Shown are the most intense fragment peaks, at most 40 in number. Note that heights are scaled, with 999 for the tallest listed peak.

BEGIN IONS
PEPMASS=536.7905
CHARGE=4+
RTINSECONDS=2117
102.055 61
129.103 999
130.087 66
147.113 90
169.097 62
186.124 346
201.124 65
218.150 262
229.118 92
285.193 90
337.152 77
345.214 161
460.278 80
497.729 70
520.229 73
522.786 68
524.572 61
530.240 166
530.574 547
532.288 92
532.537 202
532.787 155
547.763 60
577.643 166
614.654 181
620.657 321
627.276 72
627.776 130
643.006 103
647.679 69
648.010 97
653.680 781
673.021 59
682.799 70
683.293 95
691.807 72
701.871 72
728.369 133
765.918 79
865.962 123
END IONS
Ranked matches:
#1 GKVEAEKARPMEETKLEAK [near certain, 99%]
Modifications: none
Elemental formula: C91H158N26O31S
Calculated mass: 2143.1307 Da
Peaks accounted for:
imm E: 102.055
y1-H2O: 129.103
y1-NH3: 130.087
y1: 147.113
b2-NH3: 169.097
b2: 186.124
y2-NH3: 201.124
y2: 218.150
int. VE: 229.118
b3: 285.193
y6^2: 345.214
y4: 460.278
p-H2O^4: 532.288
p-NH3^4: 532.537
p-NH3^4 isotope: 532.787
y15^3: 577.643
y16^3: 620.657
b17^3: 643.006
y17^3: 653.680
y12^2: 701.871
b13^2: 728.369
y13^2: 765.918
y15^2: 865.962

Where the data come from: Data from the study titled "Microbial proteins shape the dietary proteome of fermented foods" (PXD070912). The sample: material: tempeh; extract: SDS lysate, S-Trap tryptic peptides. Cleavage enzyme: trypsin. Spectra from Orbitrap Exploris 480, fragmentation method HCD.